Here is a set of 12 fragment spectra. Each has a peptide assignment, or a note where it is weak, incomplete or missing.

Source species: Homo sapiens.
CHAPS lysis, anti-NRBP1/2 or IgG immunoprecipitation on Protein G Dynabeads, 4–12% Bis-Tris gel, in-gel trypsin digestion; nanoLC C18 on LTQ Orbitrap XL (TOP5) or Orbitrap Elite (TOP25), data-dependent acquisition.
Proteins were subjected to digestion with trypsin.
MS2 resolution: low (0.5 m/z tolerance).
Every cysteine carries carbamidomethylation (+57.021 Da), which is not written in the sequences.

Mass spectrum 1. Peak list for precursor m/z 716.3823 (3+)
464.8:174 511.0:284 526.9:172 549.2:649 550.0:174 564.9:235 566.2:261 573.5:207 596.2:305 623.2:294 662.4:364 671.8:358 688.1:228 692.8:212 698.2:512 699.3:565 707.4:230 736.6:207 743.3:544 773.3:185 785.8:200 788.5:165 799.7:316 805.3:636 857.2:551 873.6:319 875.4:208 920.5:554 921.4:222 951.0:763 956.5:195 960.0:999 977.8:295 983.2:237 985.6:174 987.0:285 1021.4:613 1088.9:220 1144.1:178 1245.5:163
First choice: VELESRLEGLTDE(+14.02)INFLR, strong, 90%
Mods: methylation on E13
Fragment annotation: 549.2 (y4), 662.4 (y5), 805.3 (y6), 920.5 (y7), 1021.4 (y8), 596.2 (y10^2), 960.0 (y16^2), 956.5 (b8), 671.8 (b12^2), 743.3 (b13^2), 799.7 (b14^2), 857.2 (b15^2), 987.0 (b17^2), 921.4 (y7 iso1)

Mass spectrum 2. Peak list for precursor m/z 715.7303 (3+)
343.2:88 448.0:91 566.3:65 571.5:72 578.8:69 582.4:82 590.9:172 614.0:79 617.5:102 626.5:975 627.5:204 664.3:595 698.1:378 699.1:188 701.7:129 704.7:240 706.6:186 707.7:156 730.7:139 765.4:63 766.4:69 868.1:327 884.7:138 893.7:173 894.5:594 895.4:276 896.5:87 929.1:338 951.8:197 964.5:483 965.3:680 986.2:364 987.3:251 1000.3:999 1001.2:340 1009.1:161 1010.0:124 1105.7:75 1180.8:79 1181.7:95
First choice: (+26.02)-ERVPSVAEAPQLRPAGTAAAK, very weak, 30%
Fragment annotation: 1180.8 (y12), 590.9 (y12^2), 626.5 (y13^2), 868.1 (y18^2), 664.3 (y20^3), 765.4 (b7), 894.5 (b8), 448.0 (b8^2), 965.3 (b9), 730.7 (b13^2), 893.7 (b17^2), 929.1 (b18^2), 964.5 (b19^2), 1000.3 (b20^2), 343.2 (y4-NH3), 571.5 (y7-H2O), 617.5 (y13-H2O^2), 884.7 (b17-H2O^2), 895.4 (b8 iso1)

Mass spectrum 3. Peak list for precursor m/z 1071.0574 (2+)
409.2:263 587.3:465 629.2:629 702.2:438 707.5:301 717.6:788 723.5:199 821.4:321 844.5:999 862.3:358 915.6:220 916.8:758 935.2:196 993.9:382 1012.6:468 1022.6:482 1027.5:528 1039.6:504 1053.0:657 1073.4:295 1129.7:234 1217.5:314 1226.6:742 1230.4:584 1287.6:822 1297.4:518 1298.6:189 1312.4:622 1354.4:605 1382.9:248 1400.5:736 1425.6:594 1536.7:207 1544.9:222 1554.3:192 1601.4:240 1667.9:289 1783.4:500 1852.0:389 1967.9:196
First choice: ALINADE(+14.02)LASDVAGAEALLDR, very weak, 25%; else ALINAD(+14.02)ELASDVAGAEALLDR, very weak, 10%
Fragment annotation, taking the likeliest candidate: 587.3 (y5), 844.5 (y8), 915.6 (y9), 1129.7 (y11), 1287.6 (y13), 1400.5 (y14), 1012.6 (b10), 1226.6 (b12), 1297.4 (b13), 1425.6 (b15), 1852.0 (b19), 1382.9 (y14-H2O), 723.5 (b7-H2O), 1536.7 (b16-H2O)

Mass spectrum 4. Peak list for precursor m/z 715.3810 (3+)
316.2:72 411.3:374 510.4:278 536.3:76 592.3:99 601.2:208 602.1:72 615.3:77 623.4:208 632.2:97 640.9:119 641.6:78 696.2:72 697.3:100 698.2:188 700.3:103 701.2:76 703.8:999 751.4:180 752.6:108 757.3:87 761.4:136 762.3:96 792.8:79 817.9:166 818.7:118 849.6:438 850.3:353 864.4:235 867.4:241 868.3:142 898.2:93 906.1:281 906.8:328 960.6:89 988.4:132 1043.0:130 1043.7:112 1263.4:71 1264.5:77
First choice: (+42.01)-QYINAIKDYELQLVTYK, strong, 85%
Mods: acetylation on the N-terminus
Fragment annotation: 411.3 (y3), 510.4 (y4), 623.4 (y5), 751.4 (y6), 864.4 (y7), 700.3 (y11^2), 757.3 (y12^2), 792.8 (y13^2), 849.6 (y14^2), 906.1 (y15^2), 988.4 (b8), 640.9 (b10^2), 697.3 (b11^2), 761.4 (b12^2), 817.9 (b13^2), 867.4 (b14^2), 316.2 (b2-H2O), 615.3 (b5-NH3), 752.6 (y6 iso1)

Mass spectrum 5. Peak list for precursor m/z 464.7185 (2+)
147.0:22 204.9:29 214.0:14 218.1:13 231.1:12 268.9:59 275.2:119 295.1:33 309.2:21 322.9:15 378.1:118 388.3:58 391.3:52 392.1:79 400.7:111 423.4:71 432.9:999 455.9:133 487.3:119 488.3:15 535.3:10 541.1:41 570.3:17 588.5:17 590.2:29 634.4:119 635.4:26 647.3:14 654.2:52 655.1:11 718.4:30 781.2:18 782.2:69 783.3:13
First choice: M(+31.99)MM(+15.99)VLGAK, weak, 55%; else MM(+31.99)M(+15.99)VLGAK, very weak, 35%
Fragment annotation, taking the likeliest candidate: 147.0 (y1), 218.1 (y2), 275.2 (y3), 388.3 (y4), 487.3 (y5), 634.4 (y6), 295.1 (b2), 541.1 (b4), 654.2 (b5), 782.2 (b7), 455.9 (precursor-H2O^2), 488.3 (y5 iso1), 635.4 (y6 iso1), 655.1 (b5 iso1), 783.3 (b7 iso1)

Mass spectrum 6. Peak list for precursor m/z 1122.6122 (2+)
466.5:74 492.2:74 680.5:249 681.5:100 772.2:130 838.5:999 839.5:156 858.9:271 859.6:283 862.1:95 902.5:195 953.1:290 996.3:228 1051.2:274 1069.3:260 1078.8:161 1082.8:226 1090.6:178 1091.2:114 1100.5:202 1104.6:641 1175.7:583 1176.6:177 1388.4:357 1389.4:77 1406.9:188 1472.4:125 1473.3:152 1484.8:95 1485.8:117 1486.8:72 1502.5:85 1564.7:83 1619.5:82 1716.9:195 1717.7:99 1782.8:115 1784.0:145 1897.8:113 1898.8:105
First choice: (+26.02)-LLSTSPM(+15.99)PTVSSYPPLAISLK, very weak, 35%
Fragment annotation: 838.5 (y8), 1175.7 (y11), 1716.9 (y16), 858.9 (y16^2), 902.5 (y17^2), 953.1 (y18^2), 772.2 (b7), 1069.3 (b10), 1406.9 (b13), 1897.8 (b18), 1485.8 (b14-H2O), 839.5 (y8 iso1), 1176.6 (y11 iso1), 1486.8 (b14-H2O iso1), 1717.7 (y16 iso1), 1898.8 (b18 iso1)

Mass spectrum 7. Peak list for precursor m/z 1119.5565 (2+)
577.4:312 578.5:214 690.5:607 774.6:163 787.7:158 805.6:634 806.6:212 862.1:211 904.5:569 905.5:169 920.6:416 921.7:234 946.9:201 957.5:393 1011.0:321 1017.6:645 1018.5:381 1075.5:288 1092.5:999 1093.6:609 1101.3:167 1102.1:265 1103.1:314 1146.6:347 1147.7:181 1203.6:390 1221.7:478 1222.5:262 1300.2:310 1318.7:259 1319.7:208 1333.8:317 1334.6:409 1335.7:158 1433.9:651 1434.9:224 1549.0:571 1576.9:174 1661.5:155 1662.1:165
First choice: LFRNFGGLLGPM(+31.99)DEPVGMQK, very weak, 25%; else LFRNFGGLLGPMDEPVGM(+31.99)QK, very weak, 5%
Fragment annotation, taking the likeliest candidate: 1333.8 (y12), 1075.5 (b10), 774.6 (b7-H2O), 1318.7 (b12-NH3), 1319.7 (b12-NH3 iso1)

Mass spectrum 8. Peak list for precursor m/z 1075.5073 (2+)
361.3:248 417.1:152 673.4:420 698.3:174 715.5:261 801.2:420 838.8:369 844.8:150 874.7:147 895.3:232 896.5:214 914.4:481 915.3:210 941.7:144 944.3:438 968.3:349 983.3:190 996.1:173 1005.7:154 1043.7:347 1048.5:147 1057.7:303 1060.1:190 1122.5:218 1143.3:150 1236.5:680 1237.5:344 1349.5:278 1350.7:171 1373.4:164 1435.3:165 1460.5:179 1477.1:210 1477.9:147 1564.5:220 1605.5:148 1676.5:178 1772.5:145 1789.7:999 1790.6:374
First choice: (+26.02)-DQM(+15.99)QQQLNDYEQLLDVK, strong, 90%
Mods: an acetaldehyde adduct on the N-terminus and oxidation on M3
Fragment annotation: 361.3 (y3), 715.5 (y6), 1122.5 (y9), 1236.5 (y10), 1349.5 (y11), 1605.5 (y13), 417.1 (b3), 673.4 (b5), 801.2 (b6), 914.4 (b7), 1143.3 (b9), 1435.3 (b11), 1676.5 (b13), 1789.7 (b14), 698.3 (y6-NH3), 1460.5 (y12-NH3), 996.1 (y16-H2O^2), 915.3 (b7 iso1), 1237.5 (y10 iso1), 1790.6 (b14 iso1)

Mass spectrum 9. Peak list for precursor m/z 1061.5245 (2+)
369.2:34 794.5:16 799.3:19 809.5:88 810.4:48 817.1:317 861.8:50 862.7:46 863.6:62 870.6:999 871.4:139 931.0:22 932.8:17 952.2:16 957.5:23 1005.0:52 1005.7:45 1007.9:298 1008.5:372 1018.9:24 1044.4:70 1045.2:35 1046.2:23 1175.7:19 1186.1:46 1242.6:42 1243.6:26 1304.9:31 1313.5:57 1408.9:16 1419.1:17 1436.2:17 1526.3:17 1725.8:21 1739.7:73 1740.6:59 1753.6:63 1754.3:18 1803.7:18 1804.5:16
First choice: no peptide assigned

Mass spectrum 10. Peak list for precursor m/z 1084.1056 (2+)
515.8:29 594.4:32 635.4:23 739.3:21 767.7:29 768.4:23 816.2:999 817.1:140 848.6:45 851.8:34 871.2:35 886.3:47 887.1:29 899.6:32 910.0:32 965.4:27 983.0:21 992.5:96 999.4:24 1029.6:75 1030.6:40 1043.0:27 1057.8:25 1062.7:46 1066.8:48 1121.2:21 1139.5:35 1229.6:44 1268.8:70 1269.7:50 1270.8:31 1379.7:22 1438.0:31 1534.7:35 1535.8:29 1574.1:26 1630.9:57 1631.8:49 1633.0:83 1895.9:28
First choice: (+42.01)-AAPLAAPPPAPAAPPAVAPPAGPR, very weak, 35%
Fragment annotation: 594.4 (y6), 1029.6 (y11), 1268.8 (y14), 767.7 (y17^2), 1630.9 (y18), 816.2 (y18^2), 992.5 (y22^2), 899.6 (b10), 1574.1 (b18), 1895.9 (b22), 1030.6 (y11 iso1), 1269.7 (y14 iso1), 1631.8 (y18 iso1)

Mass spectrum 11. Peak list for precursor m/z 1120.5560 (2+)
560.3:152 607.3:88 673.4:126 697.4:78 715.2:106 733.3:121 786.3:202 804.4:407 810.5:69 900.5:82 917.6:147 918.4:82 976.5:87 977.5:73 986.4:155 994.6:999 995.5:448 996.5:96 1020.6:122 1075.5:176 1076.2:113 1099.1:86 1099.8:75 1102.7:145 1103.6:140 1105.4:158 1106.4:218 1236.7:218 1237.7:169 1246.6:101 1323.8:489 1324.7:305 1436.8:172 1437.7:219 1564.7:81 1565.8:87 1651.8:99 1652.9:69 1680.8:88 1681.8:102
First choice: (+26.02)-SGTTSESGALSLEPSHIGDLQK, very weak, 35%
Fragment annotation: 560.3 (y5), 673.4 (y6), 810.5 (y7), 994.6 (y9), 1236.7 (y11), 1323.8 (y12), 1436.8 (y13), 1651.8 (y16), 733.3 (b8), 804.4 (b9), 917.6 (b10), 1246.6 (b13), 1680.8 (b17), 715.2 (b8-H2O), 786.3 (b9-H2O), 900.5 (b10-NH3), 986.4 (b11-H2O), 918.4 (b10 iso1), 995.5 (y9 iso1), 1237.7 (y11 iso1), 1324.7 (y12 iso1), 1681.8 (b17 iso1)

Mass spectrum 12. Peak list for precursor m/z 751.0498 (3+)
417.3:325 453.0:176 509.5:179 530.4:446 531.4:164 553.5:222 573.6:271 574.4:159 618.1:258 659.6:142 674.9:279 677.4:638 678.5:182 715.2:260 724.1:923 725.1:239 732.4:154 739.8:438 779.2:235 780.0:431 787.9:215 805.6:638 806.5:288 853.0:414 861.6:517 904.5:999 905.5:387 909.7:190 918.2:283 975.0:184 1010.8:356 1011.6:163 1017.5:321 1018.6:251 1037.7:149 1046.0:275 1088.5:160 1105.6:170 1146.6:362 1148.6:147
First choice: no peptide assigned